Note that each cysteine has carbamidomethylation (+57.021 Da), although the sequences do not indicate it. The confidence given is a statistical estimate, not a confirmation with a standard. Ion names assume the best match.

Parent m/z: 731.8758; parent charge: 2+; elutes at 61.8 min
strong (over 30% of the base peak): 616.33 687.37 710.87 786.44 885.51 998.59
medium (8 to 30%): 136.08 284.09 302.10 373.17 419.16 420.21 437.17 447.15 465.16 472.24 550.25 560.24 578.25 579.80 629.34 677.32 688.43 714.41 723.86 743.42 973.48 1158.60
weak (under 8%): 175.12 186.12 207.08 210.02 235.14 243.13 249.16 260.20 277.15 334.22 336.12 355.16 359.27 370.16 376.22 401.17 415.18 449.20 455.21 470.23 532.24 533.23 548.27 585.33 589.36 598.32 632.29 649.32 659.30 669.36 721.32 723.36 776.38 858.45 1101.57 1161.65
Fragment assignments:
420.21	y4
616.33	y6
687.37	y7
786.44	y8
885.51	y9
998.59	y10
1161.65	y11
302.10	b3
465.16	b4
578.25	b5
677.32	b6
776.38	b7
598.32	y6-H2O
669.36	y7-H2O
284.09	b3-H2O
447.15	b4-H2O
560.24	b5-H2O
659.30	b6-H2O
437.17	a4
550.25	a5
649.32	a6
723.36	parent-NH3^2
249.16	YL-CO internal
277.15	YL internal
336.12	GDY internal
373.17	VGTD internal
376.22	YLV internal
449.20	GDYL internal
470.23	PVGTD internal
136.08	imm. Y
Ranked matches:
1. EGDYLVVAPVGTDK	0.99
PTMs: none | Theoretical neutral mass: 1461.7351 Da | From protein: Large ribosomal subunit protein uL6 (rplF, Q3ZZN4) | Protein's organism: Dehalococcoides mccartyi | Order not fixed by the main ion series: E1-D3, P9-V10, G11-K14

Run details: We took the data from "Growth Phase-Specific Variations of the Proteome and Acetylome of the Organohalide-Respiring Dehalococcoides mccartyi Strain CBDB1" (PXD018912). The sample was taken from Dehalococcoides mccartyi CBDB1. Experimental condition: strain: CBDB1; material: cells; medium: carbonate-buffered synthetic medium with acetate, hydrogen and 1,2,3-trichlorobenzene. The protein sample was treated with trypsin for digestion.